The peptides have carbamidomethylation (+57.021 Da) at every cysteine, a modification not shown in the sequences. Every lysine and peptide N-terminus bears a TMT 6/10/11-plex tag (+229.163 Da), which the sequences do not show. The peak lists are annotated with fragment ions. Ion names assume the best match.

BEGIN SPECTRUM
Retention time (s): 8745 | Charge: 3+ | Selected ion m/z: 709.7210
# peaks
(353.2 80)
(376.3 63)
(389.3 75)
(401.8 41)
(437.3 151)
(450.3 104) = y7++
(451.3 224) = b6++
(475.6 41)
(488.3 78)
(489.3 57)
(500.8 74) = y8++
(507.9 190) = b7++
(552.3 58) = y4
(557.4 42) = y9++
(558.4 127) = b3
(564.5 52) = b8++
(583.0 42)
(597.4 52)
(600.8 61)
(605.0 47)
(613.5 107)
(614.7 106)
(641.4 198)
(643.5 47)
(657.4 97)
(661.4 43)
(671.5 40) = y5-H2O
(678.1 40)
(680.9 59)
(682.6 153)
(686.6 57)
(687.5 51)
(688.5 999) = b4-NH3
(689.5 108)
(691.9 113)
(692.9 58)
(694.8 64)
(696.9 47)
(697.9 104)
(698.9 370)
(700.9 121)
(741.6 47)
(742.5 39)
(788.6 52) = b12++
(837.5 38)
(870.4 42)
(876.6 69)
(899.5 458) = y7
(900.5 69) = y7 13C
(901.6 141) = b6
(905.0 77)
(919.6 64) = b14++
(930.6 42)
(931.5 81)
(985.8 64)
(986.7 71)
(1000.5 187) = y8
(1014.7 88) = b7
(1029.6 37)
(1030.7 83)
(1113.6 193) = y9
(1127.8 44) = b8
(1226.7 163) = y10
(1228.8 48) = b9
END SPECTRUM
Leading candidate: ISQM[Oxidation]PVILTPLHFDRD
P(correct): 99%
Mods: oxidation on M4
Chemical formula: C93[13C]4H156N23[15N]O27S
Calculated mass: 2126.1397 Da
Mass error: +0.7 ppm
Intensity explained: 50%
Bonds covered: 7 of 15
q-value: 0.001
Protein: GMP synthase [glutamine-hydrolyzing] (GMPS, P49915)
Precursor neutral mass: 2126.141 Da

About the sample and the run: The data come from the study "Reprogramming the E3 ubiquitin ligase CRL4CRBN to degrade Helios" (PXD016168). The sample was taken from Homo sapiens. Sample details: run type: fraction series; strain: Jurkat; material: cells; health: T-cell acute lymphoblastic leukemia cell line; time: 4 hours; tmt channels: vehicle (DMSO) x3, ALV1 1 µM, ALV2 1 µM; fraction: 11. The peptides come from proteins digested with trypsin. Spectra were acquired by CID fragmentation; the instrument was Orbitrap Fusion Lumos. Fragment tolerance: 0.5 m/z.